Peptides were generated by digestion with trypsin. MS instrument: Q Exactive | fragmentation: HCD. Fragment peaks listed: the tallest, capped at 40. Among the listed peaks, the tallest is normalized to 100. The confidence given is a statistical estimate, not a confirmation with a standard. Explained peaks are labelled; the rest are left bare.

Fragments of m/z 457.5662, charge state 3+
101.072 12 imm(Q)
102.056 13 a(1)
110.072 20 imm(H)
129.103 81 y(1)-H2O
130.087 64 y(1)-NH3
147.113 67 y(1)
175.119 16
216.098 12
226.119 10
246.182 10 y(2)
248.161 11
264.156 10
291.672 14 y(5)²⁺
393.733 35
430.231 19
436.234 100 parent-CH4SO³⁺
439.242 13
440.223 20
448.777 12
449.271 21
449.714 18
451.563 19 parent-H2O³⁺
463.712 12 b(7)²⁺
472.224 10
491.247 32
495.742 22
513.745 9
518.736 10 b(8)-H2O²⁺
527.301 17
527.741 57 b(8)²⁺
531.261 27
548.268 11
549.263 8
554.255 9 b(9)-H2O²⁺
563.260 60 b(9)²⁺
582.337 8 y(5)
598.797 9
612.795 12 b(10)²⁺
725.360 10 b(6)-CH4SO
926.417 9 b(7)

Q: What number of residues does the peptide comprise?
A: The peptide is 11 residues long.

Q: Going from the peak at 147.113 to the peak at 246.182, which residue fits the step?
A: The observed gap, 99.069, agrees with the residue mass of valine (V), 99.068.

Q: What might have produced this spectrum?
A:
- ERLQM[Oxidation]DHQAVK - 0.99

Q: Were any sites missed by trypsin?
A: 1 skipped, after R2.

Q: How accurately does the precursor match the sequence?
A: Against the calculated m/z of 457.5664, the error is -0.3 ppm.

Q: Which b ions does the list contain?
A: b7, b8, b9 and b10.